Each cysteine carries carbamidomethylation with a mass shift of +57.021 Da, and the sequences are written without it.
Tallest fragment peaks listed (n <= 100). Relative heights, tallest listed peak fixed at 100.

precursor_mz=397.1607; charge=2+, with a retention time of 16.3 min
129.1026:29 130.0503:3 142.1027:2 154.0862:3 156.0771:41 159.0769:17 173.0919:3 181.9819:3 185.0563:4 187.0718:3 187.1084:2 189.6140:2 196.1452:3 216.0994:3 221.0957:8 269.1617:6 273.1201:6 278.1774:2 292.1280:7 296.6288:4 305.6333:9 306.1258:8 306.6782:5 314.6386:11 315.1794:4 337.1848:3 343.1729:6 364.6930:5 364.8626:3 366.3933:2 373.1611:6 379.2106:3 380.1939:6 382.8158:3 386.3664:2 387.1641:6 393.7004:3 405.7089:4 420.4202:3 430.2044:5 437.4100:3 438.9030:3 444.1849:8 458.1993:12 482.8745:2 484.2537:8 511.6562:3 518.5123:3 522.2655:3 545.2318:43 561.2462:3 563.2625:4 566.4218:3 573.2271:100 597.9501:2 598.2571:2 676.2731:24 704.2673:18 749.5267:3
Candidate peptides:
1. DDRGEMA (confidence 99%)
Mods: none
Molecular formula: C29H48N10O14S
Theoretical neutral mass: 792.3072 Da
Precursor mass error: -0.5 ppm
Matched intensity: 46%
Cleavages seen: 5 of 6
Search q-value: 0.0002
Neutral mass: 792.307 Da
Stretches of unproven order: none
Explained peaks: 221.0957: y_2 | 563.2625: y_5 | 387.1641: b_3 | 444.1849: b_4 | 573.2271: b_5 | 704.2673: b_6 | 545.2318: a_5 | 676.2731: a_6 | 343.1729: int RGE | 458.1993: int DRGE

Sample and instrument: The peptides result from digestion with Asp-N. Which instrument and fragmentation? Orbitrap Exploris 480 and HCD.